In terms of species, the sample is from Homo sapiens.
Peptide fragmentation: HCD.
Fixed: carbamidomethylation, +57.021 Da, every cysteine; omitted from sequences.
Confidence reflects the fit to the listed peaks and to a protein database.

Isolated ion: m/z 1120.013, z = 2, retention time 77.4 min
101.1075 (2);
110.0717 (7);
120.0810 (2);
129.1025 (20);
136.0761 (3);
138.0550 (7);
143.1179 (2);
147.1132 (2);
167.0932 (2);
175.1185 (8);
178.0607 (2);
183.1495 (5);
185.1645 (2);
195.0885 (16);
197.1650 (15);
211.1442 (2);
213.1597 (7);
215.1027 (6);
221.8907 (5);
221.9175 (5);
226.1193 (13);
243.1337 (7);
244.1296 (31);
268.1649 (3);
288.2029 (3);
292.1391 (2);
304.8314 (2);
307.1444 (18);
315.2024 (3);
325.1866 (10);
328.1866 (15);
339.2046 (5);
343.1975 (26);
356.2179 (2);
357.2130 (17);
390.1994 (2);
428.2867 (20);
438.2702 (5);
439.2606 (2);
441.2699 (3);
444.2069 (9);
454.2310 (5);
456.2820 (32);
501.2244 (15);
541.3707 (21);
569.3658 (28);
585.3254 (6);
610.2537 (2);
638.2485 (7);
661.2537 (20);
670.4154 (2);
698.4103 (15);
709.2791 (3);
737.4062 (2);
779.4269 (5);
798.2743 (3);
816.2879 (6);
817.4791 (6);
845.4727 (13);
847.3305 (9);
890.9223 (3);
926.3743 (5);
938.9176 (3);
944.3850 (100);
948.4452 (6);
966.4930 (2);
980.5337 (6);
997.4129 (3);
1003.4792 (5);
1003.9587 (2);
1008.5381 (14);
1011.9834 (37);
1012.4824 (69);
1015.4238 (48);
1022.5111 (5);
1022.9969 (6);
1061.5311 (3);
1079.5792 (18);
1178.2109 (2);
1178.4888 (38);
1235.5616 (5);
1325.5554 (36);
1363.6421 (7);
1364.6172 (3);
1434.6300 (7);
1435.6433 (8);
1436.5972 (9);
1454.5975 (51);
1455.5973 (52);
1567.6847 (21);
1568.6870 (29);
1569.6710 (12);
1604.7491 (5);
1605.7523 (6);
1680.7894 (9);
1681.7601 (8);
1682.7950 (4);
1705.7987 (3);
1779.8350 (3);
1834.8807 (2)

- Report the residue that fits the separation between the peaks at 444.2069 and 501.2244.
  The observed gap, 57.0175, agrees with the residue mass of glycine (G), 57.0215.

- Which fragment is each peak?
  y7: 944.3850
y11 M+1: 1455.5973
y11: 1454.5975
y8: 1015.4238
y9: 1178.4888
y10: 1325.5554
b2: 244.1296
y12 M+1: 1568.6870
y12: 1567.6847
y1-18: 129.1025
y5: 661.2537
y2: 307.1444
y4: 501.2244
b2-18: 226.1193
y6: 847.3305
y11-18: 1436.5972
y3: 444.2069
int PWCGH: 638.2485
imm H: 110.0717
imm Y: 136.0761
y14: 1779.8350
int LEF: 390.1994
y1: 147.1132
int LLE: 356.2179
imm K: 101.1075
imm F: 120.0810

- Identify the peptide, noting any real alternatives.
  1) DKDTVLLEFYAPWCGHCK: very likely, 90%

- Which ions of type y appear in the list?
  y1, y2, y3, y4, y5, y6, y7, y8, y9, y10, y11, y12 and y14.